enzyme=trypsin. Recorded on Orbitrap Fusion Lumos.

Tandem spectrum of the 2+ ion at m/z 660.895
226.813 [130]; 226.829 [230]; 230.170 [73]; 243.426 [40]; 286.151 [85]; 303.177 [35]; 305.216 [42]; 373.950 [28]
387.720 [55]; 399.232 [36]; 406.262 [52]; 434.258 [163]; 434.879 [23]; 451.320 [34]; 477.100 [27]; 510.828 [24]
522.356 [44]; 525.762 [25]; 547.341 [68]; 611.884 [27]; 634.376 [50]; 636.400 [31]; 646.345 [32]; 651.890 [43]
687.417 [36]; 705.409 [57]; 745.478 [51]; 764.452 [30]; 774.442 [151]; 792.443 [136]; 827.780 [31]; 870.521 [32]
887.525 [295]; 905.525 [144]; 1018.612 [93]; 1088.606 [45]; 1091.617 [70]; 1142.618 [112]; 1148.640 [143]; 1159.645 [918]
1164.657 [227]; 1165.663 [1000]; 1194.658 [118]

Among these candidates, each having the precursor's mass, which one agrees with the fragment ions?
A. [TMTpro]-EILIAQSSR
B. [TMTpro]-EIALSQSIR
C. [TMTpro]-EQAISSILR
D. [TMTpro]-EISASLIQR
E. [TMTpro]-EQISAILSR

It's D: [TMTpro]-EISASLIQR. The matched b and y ions number 5 for A, 5 for B, 2 for C, 12 for D and 2 for E.

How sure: almost certain
Assigned peaks:
286.151  y2-NH3
303.177  y2
305.216  tag ion
387.720  y7++
399.232  y3-NH3
406.262  a1
434.258  b1
547.341  b2
634.376  b3
651.890  p-H2O++
687.417  y6
705.409  b4
774.442  y7
792.443  b5
887.525  y8
905.525  b6
1018.612  b7